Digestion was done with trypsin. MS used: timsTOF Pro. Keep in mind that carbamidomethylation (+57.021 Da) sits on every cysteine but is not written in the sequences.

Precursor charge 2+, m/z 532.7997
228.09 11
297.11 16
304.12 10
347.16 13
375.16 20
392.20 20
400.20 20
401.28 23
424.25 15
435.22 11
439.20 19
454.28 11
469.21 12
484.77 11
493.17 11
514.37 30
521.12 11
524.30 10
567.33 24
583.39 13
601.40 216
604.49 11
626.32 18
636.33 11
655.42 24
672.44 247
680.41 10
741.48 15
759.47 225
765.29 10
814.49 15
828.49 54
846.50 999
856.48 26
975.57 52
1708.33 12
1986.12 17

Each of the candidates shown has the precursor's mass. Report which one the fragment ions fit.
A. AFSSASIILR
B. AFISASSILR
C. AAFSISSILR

A

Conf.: confident, 99%
Peak labels: 375.16 (b4-H2O), 401.28 (y3), 514.37 (y4), 524.30 (p-NH3^2), 583.39 (y5-H2O), 601.40 (y5), 655.42 (y6-NH3), 672.44 (y6), 759.47 (y7), 828.49 (y8-H2O), 846.50 (y8), 975.57 (y9-H2O)